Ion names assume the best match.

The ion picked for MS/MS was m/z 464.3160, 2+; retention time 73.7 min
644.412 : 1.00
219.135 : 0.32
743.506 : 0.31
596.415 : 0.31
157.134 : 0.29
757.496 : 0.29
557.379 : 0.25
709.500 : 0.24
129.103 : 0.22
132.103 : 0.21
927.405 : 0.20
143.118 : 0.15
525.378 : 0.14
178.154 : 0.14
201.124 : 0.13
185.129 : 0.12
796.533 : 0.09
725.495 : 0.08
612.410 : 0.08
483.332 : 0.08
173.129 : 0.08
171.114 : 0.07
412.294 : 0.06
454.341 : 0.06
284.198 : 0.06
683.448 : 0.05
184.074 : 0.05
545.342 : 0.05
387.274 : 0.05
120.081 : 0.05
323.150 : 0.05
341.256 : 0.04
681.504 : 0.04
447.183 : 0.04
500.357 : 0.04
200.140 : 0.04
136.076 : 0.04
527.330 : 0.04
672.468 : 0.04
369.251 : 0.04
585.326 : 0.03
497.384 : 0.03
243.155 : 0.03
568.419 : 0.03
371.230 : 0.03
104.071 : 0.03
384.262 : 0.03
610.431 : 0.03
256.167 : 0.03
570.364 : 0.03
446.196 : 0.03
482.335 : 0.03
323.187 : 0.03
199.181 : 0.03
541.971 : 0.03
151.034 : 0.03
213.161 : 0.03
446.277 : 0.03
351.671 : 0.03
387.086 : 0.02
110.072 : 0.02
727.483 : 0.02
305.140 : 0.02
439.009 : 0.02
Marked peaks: 132.10 = y1; 157.13 = a2; 185.13 = b2; 201.12 = y2-H2O; 219.14 = y2; 256.17 = b3; 341.26 = KVL internal; 384.26 = b4; 412.29 = LAKV internal; 454.34 = KVLL internal; 483.33 = b5; 568.42 = a6; 596.42 = b6; 672.47 = y6; 681.50 = a7; 709.50 = b7; 725.50 = y7-H2O; 743.51 = y7; 796.53 = b8
Shortlist:
  ALAKVLLSL: 99%
Formula: C44H82N10O11 | Calculated monoisotopic mass: 926.6165 Da | Explained intensity: 40% | Bond coverage: 7 of 8 | Measured neutral mass: 926.617 Da | Order taken from the database: A1-L2

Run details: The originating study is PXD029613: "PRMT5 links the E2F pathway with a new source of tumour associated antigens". The analysed material came from Homo sapiens. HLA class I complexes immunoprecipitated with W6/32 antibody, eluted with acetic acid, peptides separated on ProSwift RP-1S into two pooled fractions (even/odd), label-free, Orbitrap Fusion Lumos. Conditions of this sample: strain: HCT116; material: colon cancer cells. The samples were not digested with a protease. Note that the instrument was Orbitrap Fusion Lumos.